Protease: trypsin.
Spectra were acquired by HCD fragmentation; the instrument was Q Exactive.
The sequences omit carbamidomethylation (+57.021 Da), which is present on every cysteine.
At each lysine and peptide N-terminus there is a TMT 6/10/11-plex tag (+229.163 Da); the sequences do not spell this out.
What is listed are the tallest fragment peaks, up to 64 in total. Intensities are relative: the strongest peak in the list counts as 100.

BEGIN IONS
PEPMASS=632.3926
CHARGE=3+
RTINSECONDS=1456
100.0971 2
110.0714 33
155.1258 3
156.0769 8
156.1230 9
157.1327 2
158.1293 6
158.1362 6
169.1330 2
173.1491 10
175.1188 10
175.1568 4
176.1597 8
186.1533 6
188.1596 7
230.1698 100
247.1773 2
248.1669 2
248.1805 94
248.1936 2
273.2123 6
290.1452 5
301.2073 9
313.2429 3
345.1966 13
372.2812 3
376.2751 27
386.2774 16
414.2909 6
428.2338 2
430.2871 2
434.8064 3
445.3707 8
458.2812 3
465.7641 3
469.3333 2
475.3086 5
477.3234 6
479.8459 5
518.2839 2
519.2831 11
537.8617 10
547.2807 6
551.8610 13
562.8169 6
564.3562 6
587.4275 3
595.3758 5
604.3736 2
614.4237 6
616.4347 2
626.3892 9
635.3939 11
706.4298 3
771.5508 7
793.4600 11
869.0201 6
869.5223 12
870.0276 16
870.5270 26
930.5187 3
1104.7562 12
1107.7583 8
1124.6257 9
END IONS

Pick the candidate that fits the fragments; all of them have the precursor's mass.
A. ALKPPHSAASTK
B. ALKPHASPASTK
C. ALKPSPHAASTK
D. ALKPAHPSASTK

(A)
Matching b and y ions: 17 for A, 11 for B, 13 for C and 11 for D.

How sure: firm, 99%
Annotation: y1 = 376.2751, y2 = 477.3234, y3 = 564.3562, y4 = 635.3939, y5 = 706.4298, y6 = 793.4600, y7 = 930.5187, y7 2+ = 465.7641, y9 = 1124.6257, y9 2+ = 562.8169, b1 = 301.2073, b2 = 414.2909, b3 = 771.5508, b3 2+ = 386.2774, b4 2+ = 434.8064, b6 2+ = 551.8610, b7 2+ = 595.3758, a1 = 273.2123, precursor-H2O 3+ = 626.3892, imm H = 110.0714, tag ion = 230.1698